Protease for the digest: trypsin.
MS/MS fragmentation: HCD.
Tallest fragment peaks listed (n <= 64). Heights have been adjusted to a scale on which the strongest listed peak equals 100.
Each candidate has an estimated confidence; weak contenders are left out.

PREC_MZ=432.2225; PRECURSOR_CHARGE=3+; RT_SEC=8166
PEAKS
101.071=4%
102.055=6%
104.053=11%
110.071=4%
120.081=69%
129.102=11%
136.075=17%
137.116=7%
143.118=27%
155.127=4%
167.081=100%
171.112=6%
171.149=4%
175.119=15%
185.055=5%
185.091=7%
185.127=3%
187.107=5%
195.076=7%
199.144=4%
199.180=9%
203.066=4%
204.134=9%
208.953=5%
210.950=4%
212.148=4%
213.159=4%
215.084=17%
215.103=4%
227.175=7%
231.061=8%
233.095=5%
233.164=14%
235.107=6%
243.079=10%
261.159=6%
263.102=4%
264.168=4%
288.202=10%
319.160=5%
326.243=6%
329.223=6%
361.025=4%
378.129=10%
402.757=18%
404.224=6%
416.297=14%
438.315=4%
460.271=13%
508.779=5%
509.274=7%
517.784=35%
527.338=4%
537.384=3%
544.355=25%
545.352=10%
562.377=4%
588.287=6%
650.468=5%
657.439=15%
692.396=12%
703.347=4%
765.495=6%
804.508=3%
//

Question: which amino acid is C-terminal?
Arginine (R).

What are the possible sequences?
EMDDFLQKLR (99%)

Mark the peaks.
175.119: y1; 288.202: y2; 416.297: y3; 544.355: y4; 657.439: y5; 329.223: y5^2+; 804.508: y6; 402.757: y6^2+; 460.271: y7^2+; 517.784: y8^2+; 264.168: y4-NH3^2+; 508.779: y8-H2O^2+; 509.274: y8-NH3^2+; 243.079: b2-H2O; 102.055: a1; 233.095: a2; 203.066: int. DD-CO; 231.061: int. DD; 233.164: int. FL-CO; 235.107: int. DF-CO; 261.159: int. FL; 263.102: int. DF; 378.129: int. DDF; 101.071: immonium Q; 104.053: immonium M; 120.081: immonium F